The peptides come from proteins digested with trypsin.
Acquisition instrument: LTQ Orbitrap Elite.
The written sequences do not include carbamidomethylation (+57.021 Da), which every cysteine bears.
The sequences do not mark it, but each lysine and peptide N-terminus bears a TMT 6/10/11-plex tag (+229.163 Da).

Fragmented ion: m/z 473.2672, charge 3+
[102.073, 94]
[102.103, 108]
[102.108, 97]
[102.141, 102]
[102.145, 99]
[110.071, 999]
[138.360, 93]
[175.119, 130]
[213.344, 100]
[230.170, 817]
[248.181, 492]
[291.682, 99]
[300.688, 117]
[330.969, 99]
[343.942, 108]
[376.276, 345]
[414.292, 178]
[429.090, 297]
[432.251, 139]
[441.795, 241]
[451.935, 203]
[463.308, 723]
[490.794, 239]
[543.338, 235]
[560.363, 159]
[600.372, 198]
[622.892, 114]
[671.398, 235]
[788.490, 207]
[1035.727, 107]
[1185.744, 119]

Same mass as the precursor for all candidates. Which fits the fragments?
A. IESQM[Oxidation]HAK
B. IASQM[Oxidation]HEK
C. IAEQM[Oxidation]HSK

Best fit: C
Ion matches (b and y): 1 for A, 2 for B and 7 for C.

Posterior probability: 99%
Explained peaks: 110.071 = immonium H; 230.170 = tag ion; 291.682 = y3-H2O^2; 300.688 = y3^2; 376.276 = y1; 414.292 = b2; 451.935 = precursor-CH4SO^3; 463.308 = y2; 543.338 = b3; 600.372 = y3; 671.398 = b4